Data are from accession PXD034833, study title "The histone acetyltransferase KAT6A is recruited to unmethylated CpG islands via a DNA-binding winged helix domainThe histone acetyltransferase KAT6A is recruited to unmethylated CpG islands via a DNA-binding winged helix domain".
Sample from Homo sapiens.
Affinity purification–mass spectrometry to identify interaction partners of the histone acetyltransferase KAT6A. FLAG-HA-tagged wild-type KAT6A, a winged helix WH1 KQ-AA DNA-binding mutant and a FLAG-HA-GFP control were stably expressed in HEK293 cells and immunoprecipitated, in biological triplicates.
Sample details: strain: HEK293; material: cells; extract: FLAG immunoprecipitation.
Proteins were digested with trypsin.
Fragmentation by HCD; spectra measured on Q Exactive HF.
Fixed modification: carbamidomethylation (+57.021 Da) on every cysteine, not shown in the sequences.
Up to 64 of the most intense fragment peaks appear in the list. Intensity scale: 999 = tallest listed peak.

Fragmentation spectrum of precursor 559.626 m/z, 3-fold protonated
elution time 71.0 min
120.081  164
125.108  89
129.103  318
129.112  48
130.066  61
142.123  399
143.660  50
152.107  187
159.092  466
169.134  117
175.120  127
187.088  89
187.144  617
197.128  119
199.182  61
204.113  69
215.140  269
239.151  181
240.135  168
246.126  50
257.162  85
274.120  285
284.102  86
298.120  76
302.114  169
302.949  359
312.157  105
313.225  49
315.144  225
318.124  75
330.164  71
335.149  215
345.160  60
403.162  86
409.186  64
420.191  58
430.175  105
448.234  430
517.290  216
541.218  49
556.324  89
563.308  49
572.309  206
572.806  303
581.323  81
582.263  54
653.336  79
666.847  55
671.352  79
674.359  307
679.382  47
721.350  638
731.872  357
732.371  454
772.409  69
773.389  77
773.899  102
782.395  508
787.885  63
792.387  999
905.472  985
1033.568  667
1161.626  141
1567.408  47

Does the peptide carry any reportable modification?
Nope.

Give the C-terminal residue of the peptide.
Arginine, R.

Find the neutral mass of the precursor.
Using (m/z − 1.00728) × 3, the mass is 1675.856 Da.

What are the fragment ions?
{"175.120": "y(1)", "335.149": "y(2)", "448.234": "y(3)", "721.350": "y(5)", "792.387": "y(6)", "905.472": "y(7)", "1033.568": "y(8)", "517.290": "y(8)^2+", "1161.626": "y(9)", "581.323": "y(9)^2+", "674.359": "y(10)^2+", "731.872": "y(11)^2+", "782.395": "y(12)^2+", "215.140": "b(2)", "330.164": "b(3)", "772.409": "b(6)", "318.124": "y(2)-NH3", "572.806": "y(9)-NH3^2+", "773.389": "y(12)-H2O^2+", "197.128": "b(2)-H2O", "312.157": "b(3)-H2O", "187.144": "a(2)", "257.162": "int QK", "274.120": "int DW-CO", "302.114": "int DW", "313.225": "int KLA", "315.144": "int WQ", "345.160": "int LAC", "403.162": "int TDW", "430.175": "int DWQ", "556.324": "int WQKL", "159.092": "imm. W", "732.371": "y(11)^2+ 13C"}

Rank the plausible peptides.
1. LTDWQKLACLLCR | almost certain

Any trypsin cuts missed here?
n = 1; after K6.

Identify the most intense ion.
The signal at m/z 792.387 is annotated y(6): the last 6 residues (ACLLCR), charge 1+.